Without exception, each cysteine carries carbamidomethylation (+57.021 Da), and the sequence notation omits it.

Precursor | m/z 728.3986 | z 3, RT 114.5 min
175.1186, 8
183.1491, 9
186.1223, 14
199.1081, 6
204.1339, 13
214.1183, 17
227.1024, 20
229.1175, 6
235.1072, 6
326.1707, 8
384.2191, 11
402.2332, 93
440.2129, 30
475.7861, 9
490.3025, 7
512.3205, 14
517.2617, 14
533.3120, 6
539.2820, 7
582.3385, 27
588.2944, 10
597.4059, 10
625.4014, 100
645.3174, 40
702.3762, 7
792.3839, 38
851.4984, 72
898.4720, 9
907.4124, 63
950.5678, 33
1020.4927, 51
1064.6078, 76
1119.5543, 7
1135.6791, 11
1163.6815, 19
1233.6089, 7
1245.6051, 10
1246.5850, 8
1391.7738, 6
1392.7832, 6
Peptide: RLELLPEVNVLDFGADPTGK (prob. 99%)
Molecular formula: C98H159N25O31; Calculated mass: 2182.1634 Da; Mass error: +4.8 ppm; From protein: Uncharacterized protein (BATR1942_03655, A0ABM5LV06); Position in protein: 116-135; Observed mass: 2182.174 Da
Peak identities:
175.1186, 8 unknown
183.1491, 9 unknown
186.1223, 14 y2-H2O
199.1081, 6 internal PT
204.1339, 13 y2
214.1183, 17 internal VN
227.1024, 20 internal PE
229.1175, 6 internal EV
235.1072, 6 unknown
326.1707, 8 internal PEV
384.2191, 11 y4-H2O
402.2332, 93 y4
440.2129, 30 internal PEVN
475.7861, 9 b8²⁺
490.3025, 7 unknown
512.3205, 14 b4
517.2617, 14 y5
533.3120, 6 unknown
539.2820, 7 internal PEVNV
582.3385, 27 b10²⁺
588.2944, 10 y6
597.4059, 10 a5
625.4014, 100 b5
645.3174, 40 y7
702.3762, 7 unknown
792.3839, 38 y8
851.4984, 72 b7
898.4720, 9 unknown
907.4124, 63 y9
950.5678, 33 b8
1020.4927, 51 y10
1064.6078, 76 b9
1119.5543, 7 y11
1135.6791, 11 a10
1163.6815, 19 b10
1233.6089, 7 y12
1245.6051, 10 unknown
1246.5850, 8 unknown
1391.7738, 6 b12
1392.7832, 6 b12 isotope

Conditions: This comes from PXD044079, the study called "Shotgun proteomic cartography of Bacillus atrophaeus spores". The sample was prepared from Bacillus atrophaeus ATCC 9372. Sample details: strain: ATCC 9372; material: spores; extract: SDS-PAGE single band, trypsin digest. Protein digestion was performed with trypsin. The experiment used Q Exactive HF as its mass spectrometer.